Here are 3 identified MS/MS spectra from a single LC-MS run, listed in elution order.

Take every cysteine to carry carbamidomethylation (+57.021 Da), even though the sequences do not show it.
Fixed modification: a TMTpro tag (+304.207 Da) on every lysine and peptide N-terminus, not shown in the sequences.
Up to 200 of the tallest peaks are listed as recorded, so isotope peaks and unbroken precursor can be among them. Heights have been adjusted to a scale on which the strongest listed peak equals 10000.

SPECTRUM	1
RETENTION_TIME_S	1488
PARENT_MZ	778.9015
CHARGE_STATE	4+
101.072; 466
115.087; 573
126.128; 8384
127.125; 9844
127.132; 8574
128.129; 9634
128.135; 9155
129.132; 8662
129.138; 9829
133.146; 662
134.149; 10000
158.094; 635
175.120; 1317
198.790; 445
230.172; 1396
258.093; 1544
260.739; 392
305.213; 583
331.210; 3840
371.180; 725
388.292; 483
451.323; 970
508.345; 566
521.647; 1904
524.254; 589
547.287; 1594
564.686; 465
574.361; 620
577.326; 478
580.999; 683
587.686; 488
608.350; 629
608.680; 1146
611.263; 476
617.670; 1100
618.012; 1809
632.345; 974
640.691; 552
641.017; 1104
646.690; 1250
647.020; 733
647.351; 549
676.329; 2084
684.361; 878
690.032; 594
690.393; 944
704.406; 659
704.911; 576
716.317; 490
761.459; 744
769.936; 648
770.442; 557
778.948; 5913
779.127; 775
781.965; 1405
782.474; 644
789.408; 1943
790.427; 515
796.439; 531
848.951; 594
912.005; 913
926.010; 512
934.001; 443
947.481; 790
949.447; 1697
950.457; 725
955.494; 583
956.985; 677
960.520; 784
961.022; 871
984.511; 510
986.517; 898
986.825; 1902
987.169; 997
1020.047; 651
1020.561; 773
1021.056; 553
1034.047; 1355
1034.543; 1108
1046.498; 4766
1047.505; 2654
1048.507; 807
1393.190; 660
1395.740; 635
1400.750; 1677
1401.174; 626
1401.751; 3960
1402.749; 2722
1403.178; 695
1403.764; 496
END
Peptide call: KSPSRPVSDCQSEPCLETDVGR
Confidence in the match: fairly confident
Chemical formula: C116[13C]14H216N34[15N]4O45S2; Calculated mass: 3111.5574 Da; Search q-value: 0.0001; Protein's organism: Mus musculus; Measured neutral mass: 3111.577 Da; Order not shown by the fragments: K1-D9, C10-Q11, T18-D19, V20-G21
Peak annotations: 175.120 y1, 331.210 y3, 547.287 y5, 676.329 y6, 789.408 y7, 949.447 y8, 1046.498 y9, 781.965 b9^2, 521.647 b9^3, 926.010 b11^2, 617.670 b11^3, 646.690 b12^3, 1034.047 b13^2, 158.094 y1-17, 574.361 b5-17^2, 960.520 b12-18^2, 258.093 int PC, 101.072 Imm-Q, 305.213 tag ion, 126.128 reporter ion, 127.125 reporter ion, 127.132 reporter ion, 128.129 reporter ion, 128.135 reporter ion, 129.132 reporter ion, 129.138 reporter ion, 133.146 reporter ion, 134.149 reporter ion, 647.020 b12^3 M+1, 647.351 b12^3 M+2, 950.457 y8 M+1, 961.022 b12-18^2 M+1, 1034.543 b13^2 M+1, 1047.505 y9 M+1, 1048.507 y9 M+2

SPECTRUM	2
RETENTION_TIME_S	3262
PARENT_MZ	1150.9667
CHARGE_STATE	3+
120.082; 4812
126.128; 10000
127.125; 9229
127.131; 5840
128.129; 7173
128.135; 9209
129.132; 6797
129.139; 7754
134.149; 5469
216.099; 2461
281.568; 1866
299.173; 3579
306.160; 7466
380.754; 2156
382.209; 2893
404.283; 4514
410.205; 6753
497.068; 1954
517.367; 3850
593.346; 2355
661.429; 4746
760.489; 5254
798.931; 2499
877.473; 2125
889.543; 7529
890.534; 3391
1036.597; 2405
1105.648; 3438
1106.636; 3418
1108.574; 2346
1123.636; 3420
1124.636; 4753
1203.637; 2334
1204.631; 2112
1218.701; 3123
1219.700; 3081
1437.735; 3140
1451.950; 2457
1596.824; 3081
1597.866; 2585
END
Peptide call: VLGSVEFSLPPSQPLPAGTSPIHTSLLDMR
Confidence in the match: fairly confident
Chemical formula: C149[13C]7H253N37[15N]2O46S; Calculated mass: 3449.8553 Da; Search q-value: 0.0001; Measured neutral mass: 3449.878 Da; Order not shown by the fragments: G3-S4, L9-D28, M29-R30
Peak annotations: 306.160 y2, 404.283 b1, 517.367 b2, 661.429 b4, 760.489 b5, 889.543 b6, 1036.597 b7, 1123.636 b8, 1218.701 b9-18, 216.099 int SQ, 410.205 int PPSQ, 120.082 Imm-F, 126.128 reporter ion, 127.125 reporter ion, 127.131 reporter ion, 128.129 reporter ion, 128.135 reporter ion, 129.132 reporter ion, 129.139 reporter ion, 134.149 reporter ion, 1124.636 b8 M+1, 1219.700 b9-18 M+1

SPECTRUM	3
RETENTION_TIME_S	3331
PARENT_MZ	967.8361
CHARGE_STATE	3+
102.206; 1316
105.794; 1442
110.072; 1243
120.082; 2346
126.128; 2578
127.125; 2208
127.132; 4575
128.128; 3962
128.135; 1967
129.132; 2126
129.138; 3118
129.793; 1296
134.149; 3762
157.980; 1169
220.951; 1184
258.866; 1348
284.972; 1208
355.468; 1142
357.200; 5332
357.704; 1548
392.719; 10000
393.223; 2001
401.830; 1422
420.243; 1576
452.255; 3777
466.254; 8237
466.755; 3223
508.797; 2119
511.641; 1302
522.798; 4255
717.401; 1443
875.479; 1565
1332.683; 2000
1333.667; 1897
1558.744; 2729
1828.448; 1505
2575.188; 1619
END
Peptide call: DVHGAFLLWPEPGTSDQWSLSVR
Confidence in the match: fairly confident
Chemical formula: C127[13C]7H198N32[15N]2O38; Calculated mass: 2900.4782 Da; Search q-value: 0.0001; Protein's organism: Mus musculus; Measured neutral mass: 2900.486 Da; Order not shown by the fragments: V2-G4, L8-W9, P10-D16, Q17-R23
Peak annotations: 875.479 y7, 1558.744 y14, 420.243 b1, 357.200 b4^2, 392.719 b5^2, 466.254 b6^2, 522.798 b7^2, 110.072 Imm-H, 120.082 Imm-F, 126.128 reporter ion, 127.125 reporter ion, 127.132 reporter ion, 128.128 reporter ion, 128.135 reporter ion, 129.132 reporter ion, 129.138 reporter ion, 134.149 reporter ion, 357.704 b4^2 M+1, 393.223 b5^2 M+1, 466.755 b6^2 M+1

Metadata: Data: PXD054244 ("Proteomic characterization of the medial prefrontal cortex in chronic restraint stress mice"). The biological material was derived from Mus musculus. Experimental condition: material: medial prefrontal cortex. The proteins had been digested by trypsin. The instrument used was Orbitrap Fusion Lumos.